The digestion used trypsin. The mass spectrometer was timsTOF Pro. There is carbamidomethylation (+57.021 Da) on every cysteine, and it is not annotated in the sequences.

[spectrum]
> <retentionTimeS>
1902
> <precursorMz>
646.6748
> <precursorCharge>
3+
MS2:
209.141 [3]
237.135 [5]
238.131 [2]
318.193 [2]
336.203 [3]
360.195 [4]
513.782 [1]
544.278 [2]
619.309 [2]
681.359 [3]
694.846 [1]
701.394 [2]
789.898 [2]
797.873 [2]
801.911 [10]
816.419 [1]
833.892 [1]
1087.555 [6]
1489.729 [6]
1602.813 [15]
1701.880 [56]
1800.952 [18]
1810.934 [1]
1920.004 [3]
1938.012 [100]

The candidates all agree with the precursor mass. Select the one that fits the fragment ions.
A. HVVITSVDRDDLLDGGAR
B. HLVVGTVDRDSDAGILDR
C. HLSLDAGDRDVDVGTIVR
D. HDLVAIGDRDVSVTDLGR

A, peptide HVVITSVDRDDLLDGGAR.

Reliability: secure
Fragment annotation: 1938.012 precursor, 1701.880 y16, 1800.952 y17, 1602.813 y15, 801.911 y15^2+, 1087.555 y10, 1489.729 y14, 237.135 b2, 360.195 y4, 209.141 a2, 336.203 b3, 318.193 b3-18, 701.394 y7, 544.278 y10^2+, 789.898 b14^2+, 619.309 b11^2+, 816.419 y8, 694.846 y13^2+